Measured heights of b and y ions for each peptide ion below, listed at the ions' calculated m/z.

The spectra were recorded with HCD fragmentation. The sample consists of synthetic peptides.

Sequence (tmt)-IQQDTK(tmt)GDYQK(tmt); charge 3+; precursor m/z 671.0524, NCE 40
343.25 73 b1
376.28 84 y1
471.31 49 b2
504.33 27 y2
586.86 8 b6^2
598.86 11 y6^2
599.37 24 b3
615.37 11 b7^2
649.38 89 y7^2
667.40 100 y3
672.88 86 b8^2
706.89 11 y8^2
714.40 84 b4
754.41 8 b9^2
770.92 11 y9^2
815.45 11 b5
818.44 11 b10^2
834.95 22 y10^2
839.45 32 y5

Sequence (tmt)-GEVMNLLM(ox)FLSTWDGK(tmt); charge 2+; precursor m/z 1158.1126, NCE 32
287.19 4 b1
376.28 13 y1
416.23 23 b2
433.30 100 y2
515.30 20 b3
548.32 22 y3
646.34 14 b4
734.40 15 y4
760.39 28 b5
835.45 11 y5
873.47 28 b6
922.48 21 y6
986.55 26 b7
1035.57 12 y7
1133.59 6 b8
1182.64 12 y8
1280.66 5 b9
1393.74 4 b10
1442.76 2 y10
1480.77 2 b11
1800.92 1 y13
1882.93 2 b14

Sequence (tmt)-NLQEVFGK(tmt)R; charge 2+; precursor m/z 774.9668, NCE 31
175.12 83 y1
344.21 86 b1
418.27 12 y5^2
457.30 67 b2
532.38 8 y2
585.36 42 b3
589.40 23 y3
603.36 15 y8^2
687.91 39 b8^2
714.40 100 b4
736.47 38 y4
813.47 46 b5
835.54 66 y5
960.54 19 b6
964.58 41 y6
1092.64 57 y7
1205.72 47 y8
1374.81 66 b8

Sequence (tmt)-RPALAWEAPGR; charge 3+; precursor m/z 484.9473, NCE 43
165.10 8 y3^2
175.12 57 y1
193.64 6 b1^2
232.14 8 y2
242.17 2 b2^2
277.68 21 b3^2
329.19 57 y3
334.23 14 b4^2
369.74 31 b5^2
386.27 16 b1
400.23 100 y4
462.78 35 b6^2
483.32 3 b2
527.31 68 b7^2
529.27 60 y5
554.36 9 b3
562.82 13 b8^2
667.45 17 b4
715.35 32 y6
738.48 30 b5
786.39 23 y7
899.47 6 y8
924.56 9 b6
970.51 4 y9
1053.60 6 b7
1067.56 12 y10

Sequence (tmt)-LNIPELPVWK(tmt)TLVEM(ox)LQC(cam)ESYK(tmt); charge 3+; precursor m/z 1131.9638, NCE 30
343.25 33 b1
376.28 44 y1
457.30 44 b2
539.34 11 y2
570.38 100 b3
626.37 22 y3
796.48 22 b5
825.01 33 b10^2
875.54 22 b11^2
909.56 33 b6
915.44 22 y5
932.08 22 b12^2
981.61 56 b13^2
1043.50 11 y6
1046.13 44 b14^2
1119.65 22 b15^2
1145.10 11 y14^2
1156.59 22 y7
1176.19 11 b16^2
1240.22 11 b17^2
1243.17 33 y16^2
1412.76 78 y19^2
1432.66 22 y9
1526.32 11 y21^2

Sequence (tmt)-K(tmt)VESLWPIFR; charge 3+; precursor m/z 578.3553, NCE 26
175.12 54 y1
294.22 18 b1^2
343.75 17 b2^2
359.71 4 y5^2
408.27 57 b3^2
451.79 23 b4^2
508.33 52 b5^2
532.32 38 y4
601.37 100 b6^2
649.90 20 b7^2
706.44 84 b8^2
718.40 18 y5
779.97 42 b9^2
831.49 9 y6
918.52 28 y7
1015.66 5 b5
1047.56 13 y8
1146.63 9 y9
1201.73 6 b6

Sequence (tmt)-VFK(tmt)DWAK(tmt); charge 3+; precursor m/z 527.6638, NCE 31
329.24 10 b1
376.28 8 y1
417.29 6 b3^2
447.31 9 y2
474.80 100 b4^2
476.31 3 b2
553.34 5 y5^2
567.84 10 b5^2
603.36 6 b6^2
626.88 32 y6^2
633.39 47 y3
748.42 5 y4
948.59 2 b4

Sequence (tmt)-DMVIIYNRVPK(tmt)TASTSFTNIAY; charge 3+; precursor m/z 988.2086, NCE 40
182.08 34 y1
253.12 15 y2
345.20 98 b1
476.24 64 b2
575.31 100 b3
617.84 30 b8^2
667.38 4 b9^2
688.39 82 b4
801.47 57 b5
894.53 5 b11^2
945.06 8 b12^2
964.54 12 b6
980.58 8 b13^2
1024.09 7 b14^2
1074.62 7 b15^2
1078.58 9 b7
1118.13 11 b16^2
1234.68 10 b8
1299.21 9 b19^2
1333.75 6 b9

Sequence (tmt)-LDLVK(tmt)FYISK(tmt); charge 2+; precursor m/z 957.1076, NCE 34
343.25 19 b1
376.28 34 y1
458.28 60 b2
463.31 47 y2
571.37 20 b3
576.39 18 y3
622.39 14 y6^2
669.42 17 b7^2
670.43 29 b4
671.93 8 y7^2
725.96 16 b8^2
728.47 100 y8^2
739.46 25 y4
769.47 7 b9^2
785.98 24 y9^2
886.52 31 y5
1027.69 25 b5
1174.76 16 b6
1243.78 18 y6
1337.82 10 b7
1342.85 10 y7
1450.91 9 b8
1455.93 9 y8
1537.94 3 b9
1570.96 4 y9

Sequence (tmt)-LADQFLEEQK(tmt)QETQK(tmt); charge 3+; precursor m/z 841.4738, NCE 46
343.25 58 b1
376.28 29 y1
414.29 24 b2
504.33 11 y2
529.32 100 b3
605.38 15 y3
657.38 46 b4
734.42 8 y4
803.45 3 y9^2
804.45 30 b5
862.48 7 y5
917.53 10 b6
1046.57 10 b7
1175.61 5 b8
1303.67 4 b9

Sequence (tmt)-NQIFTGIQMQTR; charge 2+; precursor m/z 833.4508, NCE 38
175.12 47 y1
276.17 9 y2
344.21 62 b1
404.23 7 y3
472.27 100 b2
535.27 9 y4
585.36 56 b3
663.32 11 y5
732.42 26 b4
776.41 3 y6
890.49 42 b6
934.48 22 y8
1003.58 21 b7
1081.55 40 y9
1131.64 11 b8
1194.63 18 y10
1262.68 3 b9
1322.69 11 y11

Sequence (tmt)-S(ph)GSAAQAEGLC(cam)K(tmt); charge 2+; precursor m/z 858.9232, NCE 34
376.28 76 y1
397.17 49 b1
454.19 5 b2
536.31 83 y2
541.22 13 b3
612.26 16 b4
649.39 20 y3
683.30 17 b5
706.41 100 y4
811.35 16 b6
835.45 45 y5
882.39 7 b7
906.49 59 y6
1011.43 8 b8
1034.55 23 y7
1068.46 3 b9
1105.59 28 y8
1176.62 15 y9
1181.54 3 b10
1263.66 6 y10
1320.68 20 y11

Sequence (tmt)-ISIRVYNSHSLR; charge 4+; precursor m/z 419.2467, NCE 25
175.12 9 y1
256.65 18 y4^2
288.20 9 y2
300.17 10 y5^2
343.25 3 b1
350.24 6 b4^2
357.19 2 y6^2
375.24 100 y3
399.77 4 b5^2
415.57 1 y10^3
430.29 10 b2
433.92 22 b9^3
438.72 4 y7^2
444.58 1 y11^3
462.93 10 b10^3
481.31 13 b6^2
488.25 4 y8^2
500.62 3 b11^3
512.29 13 y4
538.33 40 b7^2
543.37 2 b3
581.84 59 b8^2
599.33 2 y5
650.37 2 b9^2
666.36 4 y11^2